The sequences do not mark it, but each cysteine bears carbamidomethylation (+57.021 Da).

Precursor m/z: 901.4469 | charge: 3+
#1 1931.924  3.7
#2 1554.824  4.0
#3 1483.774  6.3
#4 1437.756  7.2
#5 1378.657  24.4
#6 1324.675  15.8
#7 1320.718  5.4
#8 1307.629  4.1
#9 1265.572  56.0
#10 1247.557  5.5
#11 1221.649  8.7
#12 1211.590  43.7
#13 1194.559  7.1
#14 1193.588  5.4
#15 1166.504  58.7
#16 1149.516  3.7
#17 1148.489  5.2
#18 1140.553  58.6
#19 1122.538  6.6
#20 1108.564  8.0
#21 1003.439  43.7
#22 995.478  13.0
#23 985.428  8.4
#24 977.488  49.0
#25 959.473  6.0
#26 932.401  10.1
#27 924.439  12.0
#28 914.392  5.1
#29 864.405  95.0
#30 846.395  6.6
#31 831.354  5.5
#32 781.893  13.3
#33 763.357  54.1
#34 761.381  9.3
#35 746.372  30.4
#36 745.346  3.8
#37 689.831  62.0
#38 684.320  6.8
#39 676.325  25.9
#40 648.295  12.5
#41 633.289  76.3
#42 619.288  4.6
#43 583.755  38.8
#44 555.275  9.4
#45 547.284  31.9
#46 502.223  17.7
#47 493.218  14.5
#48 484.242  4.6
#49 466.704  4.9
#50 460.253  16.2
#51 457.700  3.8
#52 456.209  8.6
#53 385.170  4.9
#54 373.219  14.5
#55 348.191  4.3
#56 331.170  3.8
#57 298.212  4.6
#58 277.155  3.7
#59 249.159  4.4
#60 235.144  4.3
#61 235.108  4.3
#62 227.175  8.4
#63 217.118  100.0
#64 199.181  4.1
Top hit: APSAEVEM[+15.9949]TAYVLLAYLTSESSRPT
ID confidence: 0.98
Modifications: oxidation on M8; Backbone bonds with an ion: 19 of 24; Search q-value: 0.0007; Protein's organism: Mus musculus; Observed mass: 2701.319 Da; Specificity: one end was not made by the enzyme
Peaks accounted for: int(LL-CO) at 199.181 | y2 at 217.118 | int(LL) at 227.175 | int(AY) at 235.108 | int(YL-CO) at 249.159 | int(YL) at 277.155 | int(LLA) at 298.212 | int(SSR) at 331.170 | int(LAY) at 348.191 | y3 at 373.219 | int(PSAE) at 385.170 | b5 at 456.209 | y4 at 460.253 | int(PSAEV) at 484.242 | y5 at 547.284 | b6 at 555.275 | y6 at 676.325 | b7 at 684.320 | y7-H2O at 745.346 | y7 at 763.357 | b8 at 831.354 | y8-H2O at 846.395 | y8 at 864.405 | b9-H2O at 914.392 | b9 at 932.401 | y9-H2O at 959.473 | y9 at 977.488 | b10-H2O at 985.428 | b10 at 1003.439 | y10-H2O at 1122.538 | y10 at 1140.553 | b11-H2O at 1148.489 | b11 at 1166.504 | y11-H2O at 1193.588 | y11-NH3 at 1194.559 | y11 at 1211.590 | b12-H2O at 1247.557 | b12 at 1265.572 | y12 at 1324.675 | b13 at 1378.657 | y13 at 1437.756

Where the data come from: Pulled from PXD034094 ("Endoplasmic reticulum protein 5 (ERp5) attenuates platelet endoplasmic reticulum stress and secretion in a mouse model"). Organism of origin: Mus musculus. The sample: genotype: wild type; material: platelet releasate; treatment: thrombin 0.5 U/ml; time: 5 min; sex: male. Proteins were digested with trypsin. Instrument: Q Exactive HF (fragmentation by HCD).